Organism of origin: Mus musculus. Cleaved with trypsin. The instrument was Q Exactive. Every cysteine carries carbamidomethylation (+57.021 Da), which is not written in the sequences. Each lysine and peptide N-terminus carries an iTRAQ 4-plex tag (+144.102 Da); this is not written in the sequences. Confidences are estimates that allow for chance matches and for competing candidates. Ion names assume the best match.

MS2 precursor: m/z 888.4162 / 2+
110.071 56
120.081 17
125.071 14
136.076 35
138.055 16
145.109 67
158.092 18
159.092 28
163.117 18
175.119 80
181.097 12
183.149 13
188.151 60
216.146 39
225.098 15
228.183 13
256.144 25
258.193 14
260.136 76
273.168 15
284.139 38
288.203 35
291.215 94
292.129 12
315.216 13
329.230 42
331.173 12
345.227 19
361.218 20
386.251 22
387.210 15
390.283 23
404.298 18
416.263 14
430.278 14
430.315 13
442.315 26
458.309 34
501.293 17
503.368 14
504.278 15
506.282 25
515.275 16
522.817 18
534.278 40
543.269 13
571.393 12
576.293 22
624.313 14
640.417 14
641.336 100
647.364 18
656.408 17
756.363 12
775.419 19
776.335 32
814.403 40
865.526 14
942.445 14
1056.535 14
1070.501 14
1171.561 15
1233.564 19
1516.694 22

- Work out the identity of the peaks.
  m/z 175.12: y1 +R
m/z 288.20: y2 +L
m/z 504.28: y4 +SE
m/z 641.34: y5 +H
m/z 756.36: y6 +D
m/z 942.45: y7 +W
m/z 1070.50: y8 +Q
m/z 1233.56: y9 +Y
m/z 1516.69: y11 +PW
m/z 260.14: b1 +D
m/z 543.27: b3 +PW
m/z 158.09: y1-NH3
m/z 624.31: y5-NH3
m/z 515.28: a3
m/z 110.07: Imm-H
m/z 136.08: Imm-Y
m/z 159.09: Imm-W
m/z 145.11: cleaved tag

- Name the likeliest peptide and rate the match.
    DPWYQWDHSELR | 99%

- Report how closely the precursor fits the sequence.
  m/z (calc) = 888.4165; error = -0.4 ppm.

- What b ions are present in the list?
  b1 and b3.

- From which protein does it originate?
  NADH dehydrogenase [ubiquinone] 1 beta subcomplex subunit 8, mitochondrial (Ndufb8, Q9D6J5), residues 87 to 98 (other genes whose proteins hold it: 1).